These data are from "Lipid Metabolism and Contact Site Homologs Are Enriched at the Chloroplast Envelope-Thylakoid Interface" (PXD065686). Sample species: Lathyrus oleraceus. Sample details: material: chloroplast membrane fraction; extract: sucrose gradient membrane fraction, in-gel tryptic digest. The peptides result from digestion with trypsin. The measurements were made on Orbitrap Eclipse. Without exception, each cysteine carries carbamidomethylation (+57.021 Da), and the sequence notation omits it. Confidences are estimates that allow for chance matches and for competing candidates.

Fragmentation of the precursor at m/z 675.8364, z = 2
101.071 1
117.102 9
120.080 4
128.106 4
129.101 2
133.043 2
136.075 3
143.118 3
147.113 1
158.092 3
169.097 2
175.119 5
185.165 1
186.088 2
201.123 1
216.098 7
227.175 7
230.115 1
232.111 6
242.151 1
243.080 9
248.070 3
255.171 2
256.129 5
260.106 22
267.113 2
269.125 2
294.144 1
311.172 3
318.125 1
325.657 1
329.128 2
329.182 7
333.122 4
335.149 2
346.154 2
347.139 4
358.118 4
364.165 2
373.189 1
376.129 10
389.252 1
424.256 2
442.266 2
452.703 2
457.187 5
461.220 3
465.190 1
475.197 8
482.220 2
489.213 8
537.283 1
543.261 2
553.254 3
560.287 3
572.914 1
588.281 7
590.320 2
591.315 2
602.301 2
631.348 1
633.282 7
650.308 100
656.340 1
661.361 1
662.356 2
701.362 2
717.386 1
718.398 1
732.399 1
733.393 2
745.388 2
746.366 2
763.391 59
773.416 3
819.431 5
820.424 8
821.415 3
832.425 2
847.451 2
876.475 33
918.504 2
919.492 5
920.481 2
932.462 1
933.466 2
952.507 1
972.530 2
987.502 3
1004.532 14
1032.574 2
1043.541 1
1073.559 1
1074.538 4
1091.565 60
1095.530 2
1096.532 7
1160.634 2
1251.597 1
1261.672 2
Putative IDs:
1. VCSQILPAFCR (99%)
PTMs: only the fixed ones | Chemical formula: C58H95N17O16S2 | Theoretical neutral mass: 1349.6584 Da | Error: -0.1 ppm | Matched intensity: 75% | Organism: Pisum sativum | Neutral mass: 1349.658 Da | Order not fixed by the main ion series: none
Fragment ions:
mz,ion
650.31,y5
1091.57,y9
763.39,y6
876.48,y7
260.11,b2
1004.53,y8
376.13,int. CSQ
475.20,b4
489.21,int. CSQI
227.18,int. IL
633.28,y5-NH3
588.28,b5
216.10,int. SQ
329.18,int. SQI
232.11,a2
457.19,b4-H2O
175.12,y1
120.08,imm(F)
1074.54,y9-NH3
347.14,b3
358.12,int. CSQ-H2O
553.25,y4
560.29,a5
987.50,y8-NH3
158.09,y1-NH3
248.07,int. CS
311.17,int. SQI-H2O
746.37,y6-NH3
482.22,y3
335.15,y2
169.10,int. PA
442.27,int. SQIL
701.36,b6
329.13,b3-H2O
133.04,imm(C(cam))
242.15,int. QI
465.19,y3-NH3
318.13,y2-NH3
325.66,y5++
537.28,y9-H2O++
1251.60,y10
101.07,imm(Q)
1073.56,y9-H2O